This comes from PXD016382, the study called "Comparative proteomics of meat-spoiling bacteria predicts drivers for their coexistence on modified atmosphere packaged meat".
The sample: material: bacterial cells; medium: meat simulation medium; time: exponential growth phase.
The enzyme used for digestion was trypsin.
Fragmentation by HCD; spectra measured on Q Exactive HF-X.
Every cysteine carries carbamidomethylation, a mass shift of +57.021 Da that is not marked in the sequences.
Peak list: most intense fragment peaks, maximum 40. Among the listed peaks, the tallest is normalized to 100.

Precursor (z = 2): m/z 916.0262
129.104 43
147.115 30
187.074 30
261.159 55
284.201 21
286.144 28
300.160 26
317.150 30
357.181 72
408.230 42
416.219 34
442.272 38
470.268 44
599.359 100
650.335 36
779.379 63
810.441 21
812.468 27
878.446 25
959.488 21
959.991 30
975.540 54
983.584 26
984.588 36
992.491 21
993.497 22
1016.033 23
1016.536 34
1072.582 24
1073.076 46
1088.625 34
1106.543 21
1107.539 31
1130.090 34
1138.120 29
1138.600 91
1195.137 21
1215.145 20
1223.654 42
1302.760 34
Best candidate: TTNVLTLIYNVPNQLK, fairly high
Mods: none
Intensity explained: 26%
Cleavages seen: 8 of 15
Precursor neutral mass: 1830.038 Da
Interpreted peaks:
129.104 → y1-18
147.115 → y1
317.150 → b3
416.219 → b4
599.359 → y5
812.468 → y7
975.540 → y8
1088.625 → y9
1302.760 → y11
Apparently also in the isolation window: ADLGLMLLRPELSDLNNVENQFNK [z=3] - b2 187.074, y2 261.159, b3 300.160, b4 357.181, y3 408.230, b5 470.268, y5 650.335, y6 779.379, y7 878.446, b9 983.584, y8 992.491, y9 1106.543